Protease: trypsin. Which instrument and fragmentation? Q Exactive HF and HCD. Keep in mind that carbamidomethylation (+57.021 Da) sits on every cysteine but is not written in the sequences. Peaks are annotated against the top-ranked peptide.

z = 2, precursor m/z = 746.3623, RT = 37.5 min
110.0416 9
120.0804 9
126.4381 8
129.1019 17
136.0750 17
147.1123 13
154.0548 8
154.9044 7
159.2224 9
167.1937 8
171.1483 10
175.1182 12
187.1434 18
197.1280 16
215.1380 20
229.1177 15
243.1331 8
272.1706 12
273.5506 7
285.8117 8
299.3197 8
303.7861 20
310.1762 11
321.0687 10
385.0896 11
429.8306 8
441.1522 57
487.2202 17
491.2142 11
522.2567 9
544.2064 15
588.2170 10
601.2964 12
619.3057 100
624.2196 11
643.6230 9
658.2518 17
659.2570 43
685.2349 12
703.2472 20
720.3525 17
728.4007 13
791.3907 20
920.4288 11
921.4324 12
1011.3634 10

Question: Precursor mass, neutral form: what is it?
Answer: 1490.710 Da, from (m/z − 1.00728) × 2.

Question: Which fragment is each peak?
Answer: 147.1123 (y1 +K) | 310.1762 (y2 +Y) | 522.2567 (y4 +PD) | 619.3057 (y5 +P) | 720.3525 (y6 +T) | 791.3907 (y7 +A) | 920.4288 (y8 +E) | 215.1380 (b2 +LT) | 129.1019 (y1-H2O) | 601.2964 (y5-H2O) | 197.1280 (b2-H2O) | 187.1434 (a2) | 136.0750 (imm. Y) | 921.4324 (y8 isotope)

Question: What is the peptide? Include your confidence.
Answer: LTEDLEATPPDYK, probability 99%

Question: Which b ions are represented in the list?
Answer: b2.

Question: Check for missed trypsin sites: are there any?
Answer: None present.

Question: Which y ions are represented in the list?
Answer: y1, y2, y4, y5, y6, y7 and y8.